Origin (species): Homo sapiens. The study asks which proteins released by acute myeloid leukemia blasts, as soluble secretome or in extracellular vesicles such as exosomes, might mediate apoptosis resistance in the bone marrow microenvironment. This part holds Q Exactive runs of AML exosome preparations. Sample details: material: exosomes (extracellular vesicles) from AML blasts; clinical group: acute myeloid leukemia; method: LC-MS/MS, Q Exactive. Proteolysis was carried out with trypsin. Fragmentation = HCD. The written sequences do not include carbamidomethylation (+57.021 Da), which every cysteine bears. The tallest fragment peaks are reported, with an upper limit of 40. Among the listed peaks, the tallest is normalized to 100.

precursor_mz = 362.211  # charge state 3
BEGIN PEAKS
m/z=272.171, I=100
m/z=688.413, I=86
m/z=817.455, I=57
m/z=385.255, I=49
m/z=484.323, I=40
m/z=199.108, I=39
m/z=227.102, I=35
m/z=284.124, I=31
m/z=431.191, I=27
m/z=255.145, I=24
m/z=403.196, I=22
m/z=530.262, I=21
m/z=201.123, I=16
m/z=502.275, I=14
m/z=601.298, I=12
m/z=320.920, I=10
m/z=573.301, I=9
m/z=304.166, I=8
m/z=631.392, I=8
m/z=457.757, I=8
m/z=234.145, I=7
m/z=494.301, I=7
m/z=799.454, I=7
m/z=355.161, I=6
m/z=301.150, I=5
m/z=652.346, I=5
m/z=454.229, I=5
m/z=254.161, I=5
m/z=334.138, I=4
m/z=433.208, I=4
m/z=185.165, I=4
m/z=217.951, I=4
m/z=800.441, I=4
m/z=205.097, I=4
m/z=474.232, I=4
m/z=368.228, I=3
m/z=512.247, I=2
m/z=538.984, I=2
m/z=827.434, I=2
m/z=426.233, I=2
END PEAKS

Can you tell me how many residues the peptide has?
It has 10 residues.

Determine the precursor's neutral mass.
Applying (m/z − 1.00728) × 3 yields 1083.611 Da.

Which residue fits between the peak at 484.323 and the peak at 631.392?
Gap: 147.069 | Match: phenylalanine (F) | Residue mass: 147.068

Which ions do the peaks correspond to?
272.171: y2, 385.255: y3, 484.323: y4, 631.392: y5, 688.413: y6, 817.455: y7, 457.757: y8^2, 454.229: b5, 601.298: b6, 254.161: y2-H2O, 255.145: y2-NH3, 368.228: y3-NH3, 426.233: a5, 573.301: a6, 199.108: int PE-CO, 205.097: int GF, 227.102: int PE, 284.124: int PEG, 304.166: int GFV, 334.138: int EGF, 431.191: int PEGF, 433.208: int EGFV, 530.262: int PEGFV

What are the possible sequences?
{"AVPEGFVIPR": "secure, 99%"}